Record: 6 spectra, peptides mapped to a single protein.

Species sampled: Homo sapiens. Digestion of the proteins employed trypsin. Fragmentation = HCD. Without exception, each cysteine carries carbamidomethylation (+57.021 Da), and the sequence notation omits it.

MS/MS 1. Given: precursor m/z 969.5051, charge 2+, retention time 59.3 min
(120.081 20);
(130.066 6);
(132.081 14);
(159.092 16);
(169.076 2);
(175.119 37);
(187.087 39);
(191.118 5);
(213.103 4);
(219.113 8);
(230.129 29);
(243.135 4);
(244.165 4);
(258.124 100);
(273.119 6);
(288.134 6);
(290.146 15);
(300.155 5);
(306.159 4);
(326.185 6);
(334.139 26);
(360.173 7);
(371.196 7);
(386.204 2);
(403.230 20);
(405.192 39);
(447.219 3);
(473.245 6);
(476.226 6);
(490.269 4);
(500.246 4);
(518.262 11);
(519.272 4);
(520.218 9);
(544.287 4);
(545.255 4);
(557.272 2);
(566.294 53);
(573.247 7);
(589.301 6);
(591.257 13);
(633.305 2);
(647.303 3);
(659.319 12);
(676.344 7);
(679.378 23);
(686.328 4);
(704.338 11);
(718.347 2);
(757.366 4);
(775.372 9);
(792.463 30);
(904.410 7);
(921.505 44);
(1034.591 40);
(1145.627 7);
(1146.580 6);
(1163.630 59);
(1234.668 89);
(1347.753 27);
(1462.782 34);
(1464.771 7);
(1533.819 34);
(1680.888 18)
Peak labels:
| m/z | ion |
|---|---|
| 258.124 | b2 |
| 1234.668 | y10 |
| 1163.630 | y9 |
| 566.294 | y4 |
| 921.505 | y7 |
| 1034.591 | y8 |
| 405.192 | b3 |
| 175.119 | y1 |
| 1462.782 | y12 |
| 1533.819 | y13 |
| 792.463 | y6 |
| 230.129 | a2 |
| 1347.753 | y11 |
| 334.139 | int(FAD) |
| 679.378 | y5 |
| 120.081 | immonium F |
| 403.230 | y3 |
| 1680.888 | y14 |
| 159.092 | immonium W |
| 290.146 | y2 |
| 591.257 | b5 |
| 704.338 | b6 |
| 520.218 | int(WFAD) |
| 775.372 | b7 |
| 219.113 | int(FA) |
| 371.196 | int(ADLA) |
| 676.344 | a6 |
| 1145.627 | y9-H2O |
| 573.247 | b5-H2O |
| 476.226 | b4 |
| 273.119 | y2-NH3 |
| 300.155 | int(ADL) |
| 191.118 | int(FA-CO) |
| 686.328 | b6-H2O |
| 243.135 | int(EL) |
| 757.366 | b7-H2O |
| 386.204 | y3-NH3 |
Leading candidate: AWFADLAELELLYLDR
Estimated confidence: 99%

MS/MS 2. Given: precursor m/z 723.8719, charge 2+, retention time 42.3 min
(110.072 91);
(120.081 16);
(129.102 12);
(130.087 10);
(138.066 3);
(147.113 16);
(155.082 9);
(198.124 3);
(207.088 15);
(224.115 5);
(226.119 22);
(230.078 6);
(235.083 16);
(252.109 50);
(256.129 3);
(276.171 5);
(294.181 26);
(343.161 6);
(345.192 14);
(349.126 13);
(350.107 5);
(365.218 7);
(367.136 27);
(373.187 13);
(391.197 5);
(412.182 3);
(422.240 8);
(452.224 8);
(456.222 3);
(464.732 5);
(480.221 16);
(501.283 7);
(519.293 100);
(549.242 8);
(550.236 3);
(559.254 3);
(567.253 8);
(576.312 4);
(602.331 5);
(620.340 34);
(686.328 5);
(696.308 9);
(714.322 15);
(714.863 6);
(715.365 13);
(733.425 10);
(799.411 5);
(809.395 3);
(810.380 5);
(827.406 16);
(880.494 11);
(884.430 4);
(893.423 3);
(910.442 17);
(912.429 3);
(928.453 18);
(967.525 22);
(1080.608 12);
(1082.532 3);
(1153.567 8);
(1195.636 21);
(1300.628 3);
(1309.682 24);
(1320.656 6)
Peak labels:
| m/z | ion |
|---|---|
| 519.293 | y5 |
| 110.072 | immonium H |
| 252.109 | b2 |
| 620.340 | y6 |
| 367.136 | b3 |
| 294.181 | y2 |
| 1309.682 | y12 |
| 967.525 | y9 |
| 226.119 | int(PGA) |
| 1195.636 | y11 |
| 928.453 | b8 |
| 910.442 | b8-H2O |
| 827.406 | b7 |
| 147.113 | y1 |
| 235.083 | b2-NH3 |
| 120.081 | immonium F |
| 480.221 | b4 |
| 714.322 | b6 |
| 715.365 | p-NH3 2+ |
| 349.126 | b3-H2O |
| 373.187 | int(PGAF) |
| 129.102 | y1-H2O |
| 1080.608 | y10 |
| 880.494 | y8 |
| 130.087 | y1-NH3 |
| 733.425 | y7 |
| 155.082 | int(PG) |
| 696.308 | b6-H2O |
| 549.242 | b5-H2O |
| 452.224 | a4 |
| 422.240 | y4 |
| 567.253 | b5 |
| 1153.567 | b11 |
| 365.218 | y3 |
| 714.863 | p-H2O 2+ |
| 343.161 | int(NN(+0.98)L) |
| 230.078 | int(NN(+0.98)) |
| 686.328 | a6 |
| 799.411 | a7 |
| 224.115 | a2 |
| 350.107 | b3-NH3 |
| 602.331 | y6-H2O |
| 464.732 | b8 2+ |
| 276.171 | y2-H2O |
| 810.380 | b7-NH3 |
| 256.129 | int(TPG) |
| 809.395 | b7-H2O |
| 1300.628 | b12 |
| 1082.532 | b10 |
Leading candidate: HNN(+0.98)LSFITPGAFK
Estimated confidence: 99%

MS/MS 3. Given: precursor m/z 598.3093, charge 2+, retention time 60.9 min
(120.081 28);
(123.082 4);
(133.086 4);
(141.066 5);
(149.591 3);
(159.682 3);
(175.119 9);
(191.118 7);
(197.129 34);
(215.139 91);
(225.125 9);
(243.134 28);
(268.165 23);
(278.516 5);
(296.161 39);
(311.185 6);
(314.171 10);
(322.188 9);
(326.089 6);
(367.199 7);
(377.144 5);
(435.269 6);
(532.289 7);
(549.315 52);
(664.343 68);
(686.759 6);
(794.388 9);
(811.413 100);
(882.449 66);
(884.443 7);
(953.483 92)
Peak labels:
| m/z | ion |
|---|---|
| 811.413 | y6 |
| 953.483 | y8 |
| 215.139 | a2 |
| 664.343 | y5 |
| 882.449 | y7 |
| 549.315 | y4 |
| 296.161 | b3-H2O |
| 243.134 | b2 |
| 120.081 | immonium F |
| 314.171 | b3 |
| 225.125 | b2-H2O |
| 794.388 | y6-NH3 |
| 322.188 | y2 |
| 175.119 | y1 |
| 532.289 | y4-NH3 |
| 367.199 | b4-H2O |
| 435.269 | y3 |
| 377.144 | int(FDN) |
Leading candidate: ELAAFDNLFR
Estimated confidence: 99%

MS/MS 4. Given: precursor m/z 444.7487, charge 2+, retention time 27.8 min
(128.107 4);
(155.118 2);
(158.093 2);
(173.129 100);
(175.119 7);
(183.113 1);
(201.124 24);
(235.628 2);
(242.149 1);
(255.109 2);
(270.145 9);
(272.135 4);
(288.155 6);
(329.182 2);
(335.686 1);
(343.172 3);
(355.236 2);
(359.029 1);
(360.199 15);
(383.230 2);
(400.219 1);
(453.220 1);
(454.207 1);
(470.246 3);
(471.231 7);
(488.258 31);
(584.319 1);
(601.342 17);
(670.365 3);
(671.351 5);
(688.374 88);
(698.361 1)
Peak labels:
| m/z | ion |
|---|---|
| 173.129 | a2 |
| 688.374 | y6 |
| 488.258 | y4 |
| 201.124 | b2 |
| 601.342 | y5 |
| 360.199 | y3 |
| 270.145 | b3-H2O |
| 175.119 | y1 |
| 471.231 | y4-NH3 |
| 288.155 | b3 |
| 671.351 | y6-NH3 |
| 272.135 | y2-NH3 |
| 343.172 | y3-NH3 |
| 670.365 | y6-H2O |
| 470.246 | y4-H2O |
| 329.182 | int(SLQ) |
| 383.230 | b4-H2O |
| 158.093 | y1-NH3 |
| 242.149 | int(LQ) |
| 335.686 | y6-H2O 2+ |
| 183.113 | b2-H2O |
| 400.219 | int(SLQA) |
| 584.319 | y5-NH3 |
Leading candidate: SLSLQANR
Estimated confidence: 99%

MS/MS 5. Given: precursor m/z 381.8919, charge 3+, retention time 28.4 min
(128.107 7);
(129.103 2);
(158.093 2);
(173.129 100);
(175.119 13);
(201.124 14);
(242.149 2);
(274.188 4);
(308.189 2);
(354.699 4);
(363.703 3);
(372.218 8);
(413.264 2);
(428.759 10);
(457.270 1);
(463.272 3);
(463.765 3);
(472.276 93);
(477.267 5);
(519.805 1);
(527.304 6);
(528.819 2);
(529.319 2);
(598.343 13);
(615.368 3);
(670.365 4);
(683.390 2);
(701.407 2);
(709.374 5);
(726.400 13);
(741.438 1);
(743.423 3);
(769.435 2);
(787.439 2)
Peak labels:
| m/z | ion |
|---|---|
| 173.129 | a2 |
| 472.276 | y8 2+ |
| 201.124 | b2 |
| 598.343 | y5-NH3 |
| 726.400 | y6-NH3 |
| 175.119 | y1 |
| 428.759 | y7 2+ |
| 372.218 | y6 2+ |
| 527.304 | y4-NH3 |
| 274.188 | y2 |
| 463.765 | y8-NH3 2+ |
| 363.703 | y6-NH3 2+ |
| 615.368 | y5 |
| 463.272 | y8-H2O 2+ |
| 743.423 | y6 |
| 529.319 | y9 2+ isotope |
| 528.819 | y9 2+ |
| 308.189 | y5 2+ |
| 158.093 | y1-NH3 |
| 413.264 | y3-NH3 |
| 242.149 | int(LQ) |
Leading candidate: SLSLQANRVR
Estimated confidence: 99%

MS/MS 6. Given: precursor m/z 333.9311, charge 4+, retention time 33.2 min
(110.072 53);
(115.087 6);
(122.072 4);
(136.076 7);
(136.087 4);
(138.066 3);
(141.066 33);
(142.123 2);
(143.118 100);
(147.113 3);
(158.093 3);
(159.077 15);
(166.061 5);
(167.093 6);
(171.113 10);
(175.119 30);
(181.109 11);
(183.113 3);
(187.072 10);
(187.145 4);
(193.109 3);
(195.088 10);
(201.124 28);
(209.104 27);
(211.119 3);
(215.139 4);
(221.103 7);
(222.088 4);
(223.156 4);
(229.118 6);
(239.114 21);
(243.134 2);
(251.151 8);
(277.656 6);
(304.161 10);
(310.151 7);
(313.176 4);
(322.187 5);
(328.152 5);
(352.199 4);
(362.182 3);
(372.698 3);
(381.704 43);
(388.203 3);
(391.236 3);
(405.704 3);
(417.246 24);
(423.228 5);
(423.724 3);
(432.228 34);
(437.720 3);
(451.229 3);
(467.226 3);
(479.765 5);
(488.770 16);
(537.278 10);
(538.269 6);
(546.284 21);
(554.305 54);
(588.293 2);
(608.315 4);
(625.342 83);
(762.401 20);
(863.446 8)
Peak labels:
| m/z | ion |
|---|---|
| 143.118 | a2 |
| 625.342 | y5 |
| 554.305 | y4 |
| 110.072 | immonium H |
| 381.704 | y6 2+ |
| 432.228 | y7 2+ |
| 175.119 | y1 |
| 201.124 | int(N(+0.98)L-CO) |
| 209.104 | int(HA) |
| 417.246 | y3 |
| 239.114 | int(TH) |
| 546.284 | y9 2+ |
| 762.401 | y6 |
| 488.770 | y8 2+ |
| 159.077 | int(AN(+0.98)-CO) |
| 181.109 | int(HA-CO) |
| 187.072 | int(AN(+0.98)) |
| 537.278 | y4-NH3 |
| 171.113 | b2 |
| 304.161 | y2 |
| 863.446 | y7 |
| 251.151 | int(HL) |
| 221.103 | int(TH-H2O) |
| 310.151 | int(THA) |
| 277.656 | y4 2+ |
| 229.118 | int(N(+0.98)L) |
| 479.765 | y8-H2O 2+ |
| 322.187 | int(AHL) |
| 223.156 | int(HL-CO) |
| 608.315 | y5-NH3 |
| 313.176 | y5 2+ |
| 352.199 | int(LTH) |
| 215.139 | int(LT) |
| 187.145 | int(LT-CO) |
| 158.093 | y1-NH3 |
| 451.229 | int(AHLE) |
| 211.119 | int(TH-CO) |
| 372.698 | y6-H2O 2+ |
| 467.226 | int(N(+0.98)LTH) |
| 388.203 | y10 3+ |
| 243.134 | int(LE) |
Leading candidate: GLAN(+0.98)LTHAHLER
Estimated confidence: 99%

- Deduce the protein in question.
  Nyctalopin (NYX, Q9GZU5).

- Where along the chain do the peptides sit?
  HNNLSFITPGAFK (90-102), ELAAFDNLFR (158-167), GLANLTHAHLER (175-186), SLSLQANR (205-212), SLSLQANRVR (205-214), AWFADLAELELLYLDR (267-282).

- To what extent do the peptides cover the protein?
  Sequence coverage: 61/476 residues, 13%.